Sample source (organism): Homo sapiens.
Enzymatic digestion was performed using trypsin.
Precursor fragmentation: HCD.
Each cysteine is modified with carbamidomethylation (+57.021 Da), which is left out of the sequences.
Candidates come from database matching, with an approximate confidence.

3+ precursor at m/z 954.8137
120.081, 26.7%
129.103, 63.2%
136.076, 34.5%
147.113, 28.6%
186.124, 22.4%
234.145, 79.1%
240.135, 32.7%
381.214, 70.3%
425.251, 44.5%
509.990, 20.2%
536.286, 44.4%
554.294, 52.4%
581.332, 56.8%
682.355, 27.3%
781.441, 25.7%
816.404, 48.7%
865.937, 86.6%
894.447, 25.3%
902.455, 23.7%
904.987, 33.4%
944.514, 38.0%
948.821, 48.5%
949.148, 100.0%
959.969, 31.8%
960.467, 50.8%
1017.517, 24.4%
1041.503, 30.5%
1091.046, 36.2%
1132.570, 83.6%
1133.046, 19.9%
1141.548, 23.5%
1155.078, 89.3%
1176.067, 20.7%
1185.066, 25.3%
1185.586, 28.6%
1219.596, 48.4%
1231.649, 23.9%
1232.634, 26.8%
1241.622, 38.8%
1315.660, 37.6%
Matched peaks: 147.113 (y1) | 234.145 (y2) | 381.214 (y3) | 581.332 (y5) | 781.441 (y7) | 944.514 (y8) | 1132.570 (y10) | 1231.649 (y11) | 902.455 (y16++) | 1017.517 (y18++) | 1091.046 (y19++) | 1155.078 (y21++) | 1219.596 (y22++) | 240.135 (b2) | 425.251 (b4) | 554.294 (b5) | 682.355 (b7) | 960.467 (b9) | 816.404 (b15++) | 865.937 (b16++) | 894.447 (b17++) | 959.969 (b18++) | 1041.503 (b19++) | 1141.548 (b21++) | 1185.066 (b22++) | 1241.622 (b23++) | 129.103 (y1-H2O) | 536.286 (b5-H2O) | 1133.046 (b21-NH3++) | 1176.067 (b22-H2O++) | 948.821 (prec-H2O+++) | 949.148 (prec-NH3+++) | 186.124 (KG internal) | 120.081 (Imm-F) | 136.076 (Imm-Y)
Top candidate: [Gln->pyro-Glu]-QKGKEGAFMVRNSSQVGMYTVSLFSK
Confidence in the match: 99%
Mods: cyclisation to pyroglutamate on the N-terminus
Matched intensity: 91%
Bond coverage: 17 of 25
Taxon: Homo sapiens
Measured neutral mass: 2861.419 Da
Stretches of unproven order: Q1-K2, G3-K4, G6-A7, R11-Q15, T20-V21